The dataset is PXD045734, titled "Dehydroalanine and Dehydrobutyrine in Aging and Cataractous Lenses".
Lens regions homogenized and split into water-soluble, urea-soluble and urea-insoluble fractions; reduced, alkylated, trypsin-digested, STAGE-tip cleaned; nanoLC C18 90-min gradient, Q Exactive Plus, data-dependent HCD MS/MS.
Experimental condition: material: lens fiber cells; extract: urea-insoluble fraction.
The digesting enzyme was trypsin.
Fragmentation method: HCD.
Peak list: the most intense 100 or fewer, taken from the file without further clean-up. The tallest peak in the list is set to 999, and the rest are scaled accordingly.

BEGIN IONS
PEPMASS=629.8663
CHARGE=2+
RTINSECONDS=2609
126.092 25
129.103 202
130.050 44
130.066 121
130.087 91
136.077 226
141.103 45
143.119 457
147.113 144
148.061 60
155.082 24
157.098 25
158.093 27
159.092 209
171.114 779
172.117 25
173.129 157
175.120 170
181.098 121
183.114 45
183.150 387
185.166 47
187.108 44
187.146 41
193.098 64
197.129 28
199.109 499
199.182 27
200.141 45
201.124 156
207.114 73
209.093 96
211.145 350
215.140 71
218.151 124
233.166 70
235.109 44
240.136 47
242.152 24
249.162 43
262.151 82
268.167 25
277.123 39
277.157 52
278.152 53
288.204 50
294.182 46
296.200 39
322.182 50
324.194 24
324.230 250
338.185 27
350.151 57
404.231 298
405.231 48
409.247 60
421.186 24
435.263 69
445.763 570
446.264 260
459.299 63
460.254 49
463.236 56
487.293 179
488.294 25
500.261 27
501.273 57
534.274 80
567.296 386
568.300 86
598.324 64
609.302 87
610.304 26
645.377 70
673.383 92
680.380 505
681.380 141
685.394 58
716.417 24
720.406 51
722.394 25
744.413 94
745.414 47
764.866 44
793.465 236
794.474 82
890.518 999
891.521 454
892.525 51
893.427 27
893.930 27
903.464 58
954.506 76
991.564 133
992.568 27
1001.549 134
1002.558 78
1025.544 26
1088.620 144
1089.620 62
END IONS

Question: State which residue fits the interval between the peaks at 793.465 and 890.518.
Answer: Gap of 97.053 observed, consistent with residue mass 97.053 for proline (P).

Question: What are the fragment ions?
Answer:
147.11,y1
218.15,y2
404.23,y3
567.30,y4
680.38,y5
793.47,y6
890.52,y7
445.76,y7^2
991.56,y8
1088.62,y9
171.11,b2
268.17,b3
129.10,y1-H2O
130.09,y1-NH3
200.14,y2-H2O
201.12,y2-NH3
143.12,a2
181.10,int. PT-H2O
183.15,int. LP-CO
199.11,int. PT
211.15,int. LP
249.16,int. IY-CO
277.16,int. IY
324.23,int. PII
350.15,int. YW
409.25,int. LPTP
421.19,int. YWA
463.24,int. IYW
487.29,int. PIIY
534.27,int. IYWA
685.39,int. PTPIIY
744.41,int. PIIYWA
136.08,immonium Y
159.09,immonium W
172.12,b2 M+1
405.23,y3 M+1
446.26,y7^2 M+1
488.29,int. PIIY M+1
568.30,y4 M+1
681.38,y5 M+1
745.41,int. PIIYWA M+1
794.47,y6 M+1
891.52,y7 M+1
892.53,y7 M+2
992.57,y8 M+1
1089.62,y9 M+1

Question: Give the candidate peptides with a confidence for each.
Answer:
1. GLPTPIIYWAK 0.99